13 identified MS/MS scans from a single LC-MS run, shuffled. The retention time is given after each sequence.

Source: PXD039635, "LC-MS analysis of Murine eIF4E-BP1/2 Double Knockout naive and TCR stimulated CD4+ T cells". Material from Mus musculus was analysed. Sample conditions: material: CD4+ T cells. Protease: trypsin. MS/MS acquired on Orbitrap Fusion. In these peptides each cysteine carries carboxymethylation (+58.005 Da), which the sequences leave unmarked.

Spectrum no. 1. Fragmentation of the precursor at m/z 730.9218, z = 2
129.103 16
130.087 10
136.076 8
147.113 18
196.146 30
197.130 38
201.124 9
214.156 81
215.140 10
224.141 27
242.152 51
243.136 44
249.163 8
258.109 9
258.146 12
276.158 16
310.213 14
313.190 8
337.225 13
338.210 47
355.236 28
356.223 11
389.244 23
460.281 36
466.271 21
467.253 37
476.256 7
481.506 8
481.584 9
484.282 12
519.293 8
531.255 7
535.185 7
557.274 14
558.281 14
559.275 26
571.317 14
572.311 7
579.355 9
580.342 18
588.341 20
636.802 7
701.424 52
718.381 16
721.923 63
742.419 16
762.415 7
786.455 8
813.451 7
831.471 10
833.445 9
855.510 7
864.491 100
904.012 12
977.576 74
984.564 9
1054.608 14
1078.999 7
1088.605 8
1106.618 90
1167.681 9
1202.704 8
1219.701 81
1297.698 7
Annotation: 864.491 [y(7)+], 1106.618 [y(9)+], 214.156 [a(2)+], 1219.701 [y(10)+], 977.576 [y(8)+], 721.923 [p-H2O++], 701.424 [y(6)+], 242.152 [b(2)+], 338.210 [b(3)-NH3+], 243.136 [int(LE)], 467.253 [b(4)-NH3+], 460.281 [y(4)+], 355.236 [b(3)+], 224.141 [b(2)-H2O+], 389.244 [y(3)+], 466.271 [b(4)-H2O+], 588.341 [y(5)+], 580.342 [b(5)-NH3+], 147.113 [y(1)+], 276.158 [y(2)+], 129.103 [y(1)-H2O+], 742.419 [b(6)-H2O+], 1054.608 [b(9)-H2O+], 571.317 [y(5)-NH3+], 337.225 [b(3)-H2O+], 484.282 [b(4)+], 258.146 [y(2)-H2O+], 356.223 [int(LLE)], 130.087 [y(1)-NH3+], 215.140 [int(LE-CO)], 579.355 [b(5)-H2O+], 1167.681 [b(10)-H2O+], 313.190 [int(LQA)], 136.076 [immonium Y], 1088.605 [y(9)-H2O+], 476.256 [int(YLQA)], 855.510 [b(7)-H2O+]
ID: QLLELYLQALEK (confidence 99%)
RT (min): 93.7

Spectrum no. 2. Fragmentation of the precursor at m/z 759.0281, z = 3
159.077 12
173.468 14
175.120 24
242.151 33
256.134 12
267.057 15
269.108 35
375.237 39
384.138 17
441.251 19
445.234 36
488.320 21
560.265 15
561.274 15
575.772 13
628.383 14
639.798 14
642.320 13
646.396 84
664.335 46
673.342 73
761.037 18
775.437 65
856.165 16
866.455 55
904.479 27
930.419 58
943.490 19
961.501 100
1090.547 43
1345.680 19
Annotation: 961.501 [y(9)+], 646.396 [y(6)+], 673.342 [y(13)++], 775.437 [y(7)+], 930.419 [b(9)+], 664.335 [y(13)-H2O++], 1090.547 [y(10)+], 375.237 [y(3)+], 242.151 [b(2)+], 904.479 [y(8)+], 175.120 [y(1)+], 488.320 [y(4)+], 943.490 [y(9)-H2O+], 1345.680 [y(13)+], 441.251 [b(4)+], 628.383 [y(6)-H2O+], 159.077 [int(GT)]
ID: LQAQTSEGDPGTEGEEGTITVR (confidence 99%)
RT (min): 43.9

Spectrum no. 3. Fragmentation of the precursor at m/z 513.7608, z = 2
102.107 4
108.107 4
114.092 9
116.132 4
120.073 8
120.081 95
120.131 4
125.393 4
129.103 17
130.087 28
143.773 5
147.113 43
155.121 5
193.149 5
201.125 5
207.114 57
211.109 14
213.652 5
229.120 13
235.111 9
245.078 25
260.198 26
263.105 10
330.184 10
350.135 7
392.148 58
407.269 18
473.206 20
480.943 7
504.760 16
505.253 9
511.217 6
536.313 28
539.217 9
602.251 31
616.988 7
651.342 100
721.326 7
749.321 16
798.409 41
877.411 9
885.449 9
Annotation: 651.342 [y(5)+], 120.081 [immonium F], 392.148 [int(FDE)], 147.113 [y(1)+], 798.409 [y(6)+], 602.251 [b(5)-H2O+], 130.087 [y(1)-NH3+], 536.313 [y(4)+], 260.198 [y(2)+], 245.078 [int(DE)], 473.206 [b(4)-H2O+], 407.269 [y(3)+], 129.103 [y(1)-H2O+], 504.760 [p-H2O++], 749.321 [b(6)-H2O+], 211.109 [b(2)-H2O+], 229.120 [b(2)+], 263.105 [int(DF)], 235.111 [int(DF-CO)], 505.253 [p-NH3++], 539.217 [int(FDEF)], 201.125 [a(2)+]
ID: IDFDEFLK (confidence 99%)
RT (min): 101.2

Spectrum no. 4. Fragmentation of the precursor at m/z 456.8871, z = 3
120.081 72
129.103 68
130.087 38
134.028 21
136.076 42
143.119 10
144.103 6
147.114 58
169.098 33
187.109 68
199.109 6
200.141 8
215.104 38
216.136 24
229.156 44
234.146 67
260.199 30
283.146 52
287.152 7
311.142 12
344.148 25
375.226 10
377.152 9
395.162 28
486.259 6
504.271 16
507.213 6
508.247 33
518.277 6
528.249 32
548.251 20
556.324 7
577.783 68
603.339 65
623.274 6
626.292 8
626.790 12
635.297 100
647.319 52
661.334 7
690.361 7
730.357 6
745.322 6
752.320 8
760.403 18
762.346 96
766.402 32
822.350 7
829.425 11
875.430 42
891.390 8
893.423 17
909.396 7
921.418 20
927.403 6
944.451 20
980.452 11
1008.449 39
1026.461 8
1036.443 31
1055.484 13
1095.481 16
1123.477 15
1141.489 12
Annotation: 635.297 [y(10)++], 120.081 [immonium F], 577.783 [y(9)++], 187.109 [a(2)+], 129.103 [y(1)-H2O+], 234.146 [y(2)+], 147.114 [y(1)+], 130.087 [y(1)-NH3+], 215.104 [b(2)+], 508.247 [y(4)+], 528.249 [y(8)++], 395.162 [y(3)+], 216.136 [y(2)-H2O+], 548.251 [int(FRED)], 1055.484 [y(8)+], 626.790 [y(10)-NH3++], 377.152 [y(3)-H2O+], 891.390 [y(7)-NH3+], 626.292 [y(10)-H2O++], 752.320 [y(6)+], 518.277 [int(DVFR)], 623.274 [y(5)+]
ID: VDVFREDLCSK (confidence 99%)
RT (min): 50.6

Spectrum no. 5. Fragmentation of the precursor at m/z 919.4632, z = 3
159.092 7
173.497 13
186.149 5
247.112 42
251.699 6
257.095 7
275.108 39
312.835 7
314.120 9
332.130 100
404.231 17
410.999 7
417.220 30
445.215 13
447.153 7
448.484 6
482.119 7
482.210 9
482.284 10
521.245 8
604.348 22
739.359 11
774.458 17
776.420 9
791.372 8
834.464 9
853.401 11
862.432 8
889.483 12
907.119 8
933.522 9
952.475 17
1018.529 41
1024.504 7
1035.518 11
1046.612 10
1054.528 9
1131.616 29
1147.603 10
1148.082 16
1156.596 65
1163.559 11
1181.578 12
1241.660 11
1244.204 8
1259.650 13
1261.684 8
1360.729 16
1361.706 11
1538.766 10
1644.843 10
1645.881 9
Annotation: 332.130 [b(3)+], 1156.596 [y(21)++], 247.112 [a(2)+], 1018.529 [y(9)+], 275.108 [b(2)+], 417.220 [a(4)+], 1131.616 [y(10)+], 604.348 [y(5)+], 404.231 [y(3)+], 774.458 [y(7)+], 1148.082 [y(21)-NH3++], 1360.729 [y(12)+], 445.215 [b(4)+], 889.483 [y(8)+], 739.359 [b(7)-H2O+], 1241.660 [y(23)++], 1147.603 [y(21)-H2O++], 314.120 [b(3)-H2O+], 159.092 [immonium W], 257.095 [b(2)-H2O+]
ID: CLGIPNTAHFANVTQIEDAVSLWAK (confidence 99%)
RT (min): 101.8

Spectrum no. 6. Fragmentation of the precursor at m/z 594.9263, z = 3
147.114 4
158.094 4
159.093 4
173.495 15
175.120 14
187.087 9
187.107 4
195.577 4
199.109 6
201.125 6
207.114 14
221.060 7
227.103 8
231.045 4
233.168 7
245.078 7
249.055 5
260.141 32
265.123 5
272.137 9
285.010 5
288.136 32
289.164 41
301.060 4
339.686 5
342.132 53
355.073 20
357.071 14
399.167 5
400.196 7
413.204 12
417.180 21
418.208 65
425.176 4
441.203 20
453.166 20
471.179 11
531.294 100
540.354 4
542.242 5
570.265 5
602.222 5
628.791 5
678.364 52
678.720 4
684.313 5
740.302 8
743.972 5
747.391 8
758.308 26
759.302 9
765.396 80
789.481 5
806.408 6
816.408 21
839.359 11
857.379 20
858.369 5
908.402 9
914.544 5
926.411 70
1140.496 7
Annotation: 531.294 [y(4)+], 765.396 [y(6)+], 926.411 [y(7)+], 418.208 [y(3)+], 342.132 [int(PED)], 678.364 [y(5)+], 289.164 [y(2)+], 260.141 [a(2)+], 288.136 [b(2)+], 758.308 [b(6)+], 417.180 [b(3)+], 441.203 [int(PEDV)], 857.379 [b(7)+], 175.120 [y(1)+], 839.359 [b(7)-H2O+], 471.179 [int(EPED)], 908.402 [y(7)-H2O+], 272.137 [y(2)-NH3+], 747.391 [y(6)-H2O+], 740.302 [b(6)-H2O+], 227.103 [int(EP)], 400.196 [y(3)-H2O+], 245.078 [int(ED)], 1140.496 [y(9)+], 221.060 [int(CS-CO)], 199.109 [int(EP-CO)], 602.222 [int(PEDVC)], 339.686 [y(5)++], 249.055 [int(CS)], 399.167 [b(3)-H2O+], 158.094 [y(1)-NH3+], 159.093 [immonium W], 231.045 [int(CS-H2O)]
ID: TWEPEDVCSFLENR (confidence 99%)
RT (min): 90.2

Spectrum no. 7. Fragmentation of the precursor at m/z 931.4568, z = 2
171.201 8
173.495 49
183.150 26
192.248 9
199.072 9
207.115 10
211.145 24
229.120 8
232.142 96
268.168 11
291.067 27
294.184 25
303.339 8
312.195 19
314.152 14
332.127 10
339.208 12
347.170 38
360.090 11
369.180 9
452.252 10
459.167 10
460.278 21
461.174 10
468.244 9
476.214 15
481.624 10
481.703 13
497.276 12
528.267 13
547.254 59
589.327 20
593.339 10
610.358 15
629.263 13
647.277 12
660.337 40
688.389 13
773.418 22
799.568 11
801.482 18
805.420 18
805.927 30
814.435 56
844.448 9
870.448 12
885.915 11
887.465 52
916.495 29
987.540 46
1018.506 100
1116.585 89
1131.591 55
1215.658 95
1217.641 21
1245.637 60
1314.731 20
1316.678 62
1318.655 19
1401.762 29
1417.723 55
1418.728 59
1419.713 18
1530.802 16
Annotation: 1215.658 [y(11)+], 1116.585 [y(10)+], 987.540 [y(9)+], 1401.762 [y(13)+], 916.495 [y(8)+], 460.278 [y(4)+], 1314.731 [y(12)+], 589.327 [y(5)+], 801.482 [y(7)+], 1530.802 [y(14)+], 629.263 [b(6)-H2O+], 688.389 [y(6)+], 647.277 [b(6)+], 332.127 [b(3)+], 461.174 [b(4)+]
ID: GLCESVVEADLVEALEK (confidence 99%)
RT (min): 101.6

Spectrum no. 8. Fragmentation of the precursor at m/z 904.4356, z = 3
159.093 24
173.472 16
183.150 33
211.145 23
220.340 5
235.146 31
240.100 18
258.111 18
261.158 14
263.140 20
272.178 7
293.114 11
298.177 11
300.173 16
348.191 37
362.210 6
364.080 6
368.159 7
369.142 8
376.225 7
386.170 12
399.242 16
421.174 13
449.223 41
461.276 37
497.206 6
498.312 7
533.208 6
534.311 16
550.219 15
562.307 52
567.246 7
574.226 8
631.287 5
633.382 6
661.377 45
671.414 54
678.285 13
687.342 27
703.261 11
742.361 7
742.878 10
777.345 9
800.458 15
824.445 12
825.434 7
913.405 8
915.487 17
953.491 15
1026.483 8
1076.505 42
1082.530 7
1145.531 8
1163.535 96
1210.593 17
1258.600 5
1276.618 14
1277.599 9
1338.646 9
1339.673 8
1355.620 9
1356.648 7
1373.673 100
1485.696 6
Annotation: 1373.673 [y(12)+], 1163.535 [y(10)+], 671.414 [y(6)+], 562.307 [b(4)+], 661.377 [b(5)+], 1076.505 [y(9)+], 449.223 [b(3)+], 461.276 [y(4)+], 348.191 [y(3)+], 183.150 [int(PL-CO)], 235.146 [a(2)+], 687.342 [y(12)++], 159.093 [immonium W], 211.145 [int(PL)], 263.140 [b(2)+], 240.100 [int(EQ-H2O)], 258.111 [int(EQ)], 1210.593 [b(9)+], 915.487 [y(8)+], 534.311 [a(4)+], 300.173 [int(WL)], 399.242 [int(VWL)], 800.458 [y(7)+], 953.491 [b(7)+], 550.219 [int(YEQE)], 1276.618 [y(11)+], 261.158 [y(2)+], 421.174 [int(YEQ)], 824.445 [b(6)+], 386.170 [int(QEQ)], 298.177 [int(PLS)], 293.114 [int(YE)], 1338.646 [b(10)+], 574.226 [int(PLSCD)], 1145.531 [y(10)-H2O+], 742.361 [y(13)-H2O++], 368.159 [int(QEQ-H2O)], 1356.648 [y(12)-NH3+], 498.312 [int(VWLV)], 376.225 [int(LVY)], 272.178 [int(WL-CO)], 633.382 [a(5)+], 1258.600 [y(11)-H2O+]
ID: YVWLVYEQEQPLSCDEPILSNK (confidence 99%)
RT (min): 91.7

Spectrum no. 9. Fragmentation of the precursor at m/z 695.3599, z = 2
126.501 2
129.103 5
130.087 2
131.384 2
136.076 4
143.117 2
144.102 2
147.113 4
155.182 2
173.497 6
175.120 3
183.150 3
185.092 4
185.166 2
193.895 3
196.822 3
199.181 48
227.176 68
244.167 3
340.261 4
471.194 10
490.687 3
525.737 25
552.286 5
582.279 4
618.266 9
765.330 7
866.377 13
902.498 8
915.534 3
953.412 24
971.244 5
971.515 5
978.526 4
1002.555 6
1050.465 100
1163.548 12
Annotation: 1050.465 [y(8)+], 227.176 [b(2)+], 199.181 [a(2)+], 525.737 [y(8)++], 953.412 [y(7)+], 866.377 [y(6)+], 1163.548 [y(9)+], 471.194 [y(3)+], 618.266 [y(4)+], 765.330 [y(5)+], 129.103 [y(1)-H2O+], 582.279 [y(9)++], 340.261 [b(3)+], 136.076 [immonium Y], 185.092 [int(PS)], 147.113 [y(1)+], 130.087 [y(1)-NH3+]
ID: LLLPSTFFCYK (confidence 99%)
RT (min): 93.0

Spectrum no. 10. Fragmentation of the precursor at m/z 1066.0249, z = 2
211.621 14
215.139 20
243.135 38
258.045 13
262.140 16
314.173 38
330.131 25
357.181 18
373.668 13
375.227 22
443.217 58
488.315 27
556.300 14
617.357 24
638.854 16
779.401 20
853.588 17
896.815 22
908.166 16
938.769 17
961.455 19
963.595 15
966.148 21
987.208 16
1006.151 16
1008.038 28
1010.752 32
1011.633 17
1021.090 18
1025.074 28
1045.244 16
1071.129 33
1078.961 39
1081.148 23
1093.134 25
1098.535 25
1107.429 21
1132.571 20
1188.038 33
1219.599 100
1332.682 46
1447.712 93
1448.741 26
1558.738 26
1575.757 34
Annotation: 1219.599 [y(10)+], 1447.712 [y(12)+], 443.217 [b(4)+], 1332.682 [y(11)+], 243.135 [b(2)+], 314.173 [b(3)+], 1575.757 [y(13)+], 488.315 [y(4)+], 1558.738 [y(13)-NH3+], 330.131 [int(EAE)], 617.357 [y(5)+], 375.227 [y(3)+], 215.139 [a(2)+], 357.181 [int(LQD)], 262.140 [y(2)+], 556.300 [b(5)+]
ID: IEAELQDICNDVLELLDK (confidence 99%)
RT (min): 121.8

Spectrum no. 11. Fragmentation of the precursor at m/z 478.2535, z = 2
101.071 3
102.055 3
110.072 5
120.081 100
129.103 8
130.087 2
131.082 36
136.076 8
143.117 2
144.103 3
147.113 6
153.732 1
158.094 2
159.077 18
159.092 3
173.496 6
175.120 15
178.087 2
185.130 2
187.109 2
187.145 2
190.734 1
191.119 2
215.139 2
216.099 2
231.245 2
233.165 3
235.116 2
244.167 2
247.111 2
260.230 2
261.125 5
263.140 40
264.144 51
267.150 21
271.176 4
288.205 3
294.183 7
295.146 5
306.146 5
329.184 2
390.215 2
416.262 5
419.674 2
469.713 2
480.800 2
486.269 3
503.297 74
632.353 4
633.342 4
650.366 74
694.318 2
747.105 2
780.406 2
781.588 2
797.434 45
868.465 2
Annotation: 120.081 [immonium F], 503.297 [y(4)+], 650.366 [y(5)+], 797.434 [y(6)+], 131.082 [a(2)+], 267.150 [int(FF-CO)], 159.077 [b(2)+], 175.120 [y(1)+], 306.146 [b(3)+], 416.262 [y(3)+], 295.146 [int(FF)], 632.353 [y(5)-H2O+], 633.342 [y(5)-NH3+], 271.176 [y(2)-NH3+], 486.269 [y(4)-NH3+], 288.205 [y(2)+], 101.071 [immonium Q], 390.215 [y(6)-H2O++], 780.406 [y(6)-NH3+], 868.465 [y(7)+], 158.094 [y(1)-NH3+], 329.184 [int(SQL)], 216.099 [int(SQ)]
ID: SAFFSQLR (confidence 99%)
RT (min): 56.9

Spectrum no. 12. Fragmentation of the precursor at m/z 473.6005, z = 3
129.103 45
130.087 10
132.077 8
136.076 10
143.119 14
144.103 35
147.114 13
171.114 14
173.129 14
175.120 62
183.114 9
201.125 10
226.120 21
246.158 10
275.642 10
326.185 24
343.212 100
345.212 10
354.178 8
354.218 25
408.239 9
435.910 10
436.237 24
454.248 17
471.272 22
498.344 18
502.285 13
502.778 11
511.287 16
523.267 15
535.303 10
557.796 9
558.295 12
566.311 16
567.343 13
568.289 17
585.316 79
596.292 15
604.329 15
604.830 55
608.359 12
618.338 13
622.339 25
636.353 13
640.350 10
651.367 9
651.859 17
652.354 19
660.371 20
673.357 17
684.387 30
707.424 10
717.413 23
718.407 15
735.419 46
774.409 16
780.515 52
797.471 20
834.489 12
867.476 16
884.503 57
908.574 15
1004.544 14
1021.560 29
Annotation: 343.212 [y(3)+], 585.316 [y(5)+], 175.120 [y(1)+], 884.503 [y(8)+], 735.419 [b(7)+], 129.103 [a(2)+], 684.387 [y(6)+], 1021.560 [y(9)+], 622.339 [b(6)+], 326.185 [y(3)-NH3+], 436.237 [int(GIQH)], 717.413 [b(7)-H2O+], 471.272 [y(4)+], 226.120 [int(QP)], 797.471 [y(7)+], 660.371 [y(12)++], 568.289 [y(5)-NH3+], 454.248 [y(4)-NH3+], 651.859 [y(12)-NH3++], 867.476 [y(8)-NH3+], 511.287 [y(9)++], 566.311 [y(10)-H2O++], 604.329 [b(6)-H2O+], 171.114 [int(GI)], 1004.544 [y(9)-NH3+], 173.129 [int(SL-CO)], 143.119 [int(GI-CO)], 502.285 [y(9)-H2O++], 834.489 [b(8)+], 502.778 [y(9)-NH3++], 707.424 [a(7)+], 201.125 [int(SL)], 246.158 [y(2)+], 535.303 [b(5)+], 651.367 [y(12)-H2O++], 183.114 [int(SL-H2O)]
ID: VGIQHSLVNQPAR (confidence 99%)
RT (min): 30.6

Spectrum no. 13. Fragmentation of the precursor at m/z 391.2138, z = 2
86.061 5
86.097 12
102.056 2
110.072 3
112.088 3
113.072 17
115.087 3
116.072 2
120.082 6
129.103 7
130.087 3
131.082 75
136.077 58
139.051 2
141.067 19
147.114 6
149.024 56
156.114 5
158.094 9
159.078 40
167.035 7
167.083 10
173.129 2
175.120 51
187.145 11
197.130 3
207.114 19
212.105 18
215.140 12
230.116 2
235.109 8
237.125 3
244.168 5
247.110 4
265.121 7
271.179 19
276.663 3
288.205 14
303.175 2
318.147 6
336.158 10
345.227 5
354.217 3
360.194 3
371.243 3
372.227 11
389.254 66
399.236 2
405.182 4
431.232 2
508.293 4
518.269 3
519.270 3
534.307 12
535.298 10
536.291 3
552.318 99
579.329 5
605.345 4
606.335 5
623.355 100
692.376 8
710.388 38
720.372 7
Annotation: 623.355 [y(5)+], 552.318 [y(4)+], 131.082 [a(2)+], 389.254 [y(3)+], 136.077 [immonium Y], 175.120 [y(1)+], 159.078 [b(2)+], 710.388 [y(6)+], 207.114 [int(AY-CO)], 141.067 [b(2)-H2O+], 271.179 [y(2)-NH3+], 212.105 [b(3)-H2O+], 288.205 [y(2)+], 534.307 [y(4)-H2O+], 215.140 [int(TL)], 86.097 [immonium L/I], 187.145 [int(TL-CO)], 372.227 [y(3)-NH3+], 336.158 [int(AYT)], 158.094 [y(1)-NH3+], 692.376 [y(6)-H2O+], 235.109 [int(AY)], 265.121 [int(YT)], 318.147 [int(AYT-H2O)], 606.335 [y(5)-NH3+], 605.345 [y(5)-H2O+], 247.110 [int(YT-H2O)], 276.663 [y(4)++], 371.243 [y(3)-H2O+], 237.125 [int(YT-CO)], 112.088 [immonium R-NH3], 197.130 [int(TL-H2O)], 303.175 [y(5)-H2O++], 230.116 [b(3)+]
ID: ASAYTLR (confidence 99%)
RT (min): 27.0